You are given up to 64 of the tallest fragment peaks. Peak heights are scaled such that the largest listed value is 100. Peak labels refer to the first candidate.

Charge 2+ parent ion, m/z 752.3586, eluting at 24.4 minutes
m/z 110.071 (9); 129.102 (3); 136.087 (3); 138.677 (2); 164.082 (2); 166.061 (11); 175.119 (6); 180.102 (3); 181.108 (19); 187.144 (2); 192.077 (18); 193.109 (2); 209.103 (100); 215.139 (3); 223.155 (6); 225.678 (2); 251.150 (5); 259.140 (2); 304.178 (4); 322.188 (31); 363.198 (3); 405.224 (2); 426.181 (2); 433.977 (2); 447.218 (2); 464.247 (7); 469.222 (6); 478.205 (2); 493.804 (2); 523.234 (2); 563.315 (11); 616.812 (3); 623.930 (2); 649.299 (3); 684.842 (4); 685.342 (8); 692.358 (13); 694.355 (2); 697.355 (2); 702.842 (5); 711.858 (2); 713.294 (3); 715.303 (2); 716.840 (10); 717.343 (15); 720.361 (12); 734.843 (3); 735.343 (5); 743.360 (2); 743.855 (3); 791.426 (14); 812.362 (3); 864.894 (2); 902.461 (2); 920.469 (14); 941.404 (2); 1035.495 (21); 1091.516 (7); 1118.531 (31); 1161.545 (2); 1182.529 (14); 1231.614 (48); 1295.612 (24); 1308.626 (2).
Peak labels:
175.119: y1 +R
363.198: y3 +ST
464.247: y4 +T
563.315: y5 +V
692.358: y6 +E
791.426: y7 +V
920.469: y8 +E
1035.495: y9 +D
1182.529: y10 +M[+15.9949]
1295.612: y11 +L
716.840: y12^2 +H
209.103: b2 +AH
322.188: b3 +L
469.222: b4 +M[+15.9949]
713.294: b6 +DE
812.362: b7 +V
941.404: b8 +E
259.140: y2-NH3
447.218: y4-NH3
902.461: y8-H2O
1118.531: y10-CH4SO
1231.614: y11-CH4SO
684.842: y12-CH4SO^2
304.178: b3-H2O
405.224: b4-CH4SO
649.299: b6-CH4SO
181.108: a2
720.361: precursor-CH4SO^2
743.360: precursor-H2O^2
223.155: int. HL-CO
251.150: int. HL
110.071: H immonium
717.343: y12^2 13C
743.855: precursor-H2O^2 13C
Candidates:
  AHLM[+15.9949]DEVEVTSTR: 0.99
Modifications: oxidation on M4
Elemental formula: C61H102N18O24S
Cleavages seen: 11 of 12

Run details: Derived from Prevotella intermedia ATCC 25611 = DSM 20706. The sample: strain: ATCC 25611. The proteins had been digested by trypsin. Spectra were acquired on Orbitrap Fusion Lumos.